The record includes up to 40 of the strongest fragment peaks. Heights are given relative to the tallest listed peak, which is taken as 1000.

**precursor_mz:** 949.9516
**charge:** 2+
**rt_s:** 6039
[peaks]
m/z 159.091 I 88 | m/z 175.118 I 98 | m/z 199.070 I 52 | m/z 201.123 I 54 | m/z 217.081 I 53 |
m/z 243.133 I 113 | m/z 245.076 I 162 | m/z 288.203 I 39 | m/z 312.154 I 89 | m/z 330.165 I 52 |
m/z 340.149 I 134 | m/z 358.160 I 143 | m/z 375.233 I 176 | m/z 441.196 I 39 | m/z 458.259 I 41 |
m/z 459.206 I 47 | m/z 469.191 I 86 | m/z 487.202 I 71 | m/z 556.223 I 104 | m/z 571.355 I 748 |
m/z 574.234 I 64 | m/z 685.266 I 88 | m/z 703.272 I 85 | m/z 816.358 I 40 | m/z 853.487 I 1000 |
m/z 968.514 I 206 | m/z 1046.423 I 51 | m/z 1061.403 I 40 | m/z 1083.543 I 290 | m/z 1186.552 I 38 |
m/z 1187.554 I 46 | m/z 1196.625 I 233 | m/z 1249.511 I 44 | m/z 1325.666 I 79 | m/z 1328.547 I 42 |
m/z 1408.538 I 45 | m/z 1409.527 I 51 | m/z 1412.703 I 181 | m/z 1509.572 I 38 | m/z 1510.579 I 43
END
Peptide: EDLESELDDPGQPVSLR (near certain, 99%)
Modified residues: none; Formula: C79H127N21O33; Intensity explained: 88%; Bond coverage: 12 of 16; Protein match: Zinc finger protein 24 (ZNF24, P17028); Measured neutral mass: 1897.889 Da
Matched peaks: y1 = 175.12, int(SL) = 201.12, a2 = 217.08, int(LE) = 243.13, b2 = 245.08, y2 = 288.20, a3 = 330.17, b3-H2O = 340.15, b3 = 358.16, y3 = 375.23, int(LDDP) = 441.20, a4 = 459.21, b4-H2O = 469.19, b4 = 487.20, b5-H2O = 556.22, y5 = 571.36, b5 = 574.23, b6-H2O = 685.27, b6 = 703.27, b7 = 816.36, y8 = 853.49, y9 = 968.51, b9 = 1046.42, y10 = 1083.54, y11 = 1196.63, y12 = 1325.67, b12 = 1328.55, y13 = 1412.70

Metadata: Sample species: Homo sapiens. Conditions of this sample: strain: K562; treatment: none (nuclear proteome); extract: nuclear extract, FASP digest; method: label-free, SAX fractionation; fraction: SAX pH 3. Fragmentation | HCD.